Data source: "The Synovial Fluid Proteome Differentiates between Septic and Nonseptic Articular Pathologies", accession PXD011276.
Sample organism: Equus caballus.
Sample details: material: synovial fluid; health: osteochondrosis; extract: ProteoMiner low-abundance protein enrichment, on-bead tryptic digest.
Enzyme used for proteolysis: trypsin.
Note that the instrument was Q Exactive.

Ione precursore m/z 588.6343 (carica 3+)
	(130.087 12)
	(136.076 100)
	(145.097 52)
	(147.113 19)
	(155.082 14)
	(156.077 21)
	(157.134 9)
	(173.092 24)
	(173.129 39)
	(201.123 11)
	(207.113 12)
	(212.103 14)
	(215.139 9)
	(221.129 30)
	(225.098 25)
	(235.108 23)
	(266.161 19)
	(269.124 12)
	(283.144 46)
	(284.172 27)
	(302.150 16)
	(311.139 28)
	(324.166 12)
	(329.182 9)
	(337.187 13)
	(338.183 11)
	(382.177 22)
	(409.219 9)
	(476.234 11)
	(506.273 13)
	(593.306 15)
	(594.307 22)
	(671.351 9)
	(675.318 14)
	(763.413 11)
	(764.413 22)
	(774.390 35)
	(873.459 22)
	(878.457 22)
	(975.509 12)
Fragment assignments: [(130.087, "y1-NH3+"), (136.076, "Imm-Y"), (145.097, "a2+"), (147.113, "y1+"), (155.082, "b2-H2O+"), (173.092, "b2+"), (173.129, "LS-CO internal"), (201.123, "LS internal"), (207.113, "YA-CO internal"), (225.098, "SH internal"), (235.108, "YA internal"), (266.161, "y2-H2O+"), (283.144, "FY-CO internal"), (284.172, "y2+"), (302.150, "b3-H2O+"), (311.139, "FY internal"), (324.166, "SHV internal"), (338.183, "LSH internal"), (382.177, "FYA internal"), (409.219, "ALSH internal"), (593.306, "b11-H2O++"), (675.318, "y5+"), (774.390, "y6+"), (873.459, "y7+")]
Peptide: ATFYALSHVVNNYHK
Probability correct: 0.90
Mods: none
Formula: C82H118N22O22
Precursor mass error: +1.1 ppm
Intensity explained: 72%
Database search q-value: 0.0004
Observed mass: 1762.881 Da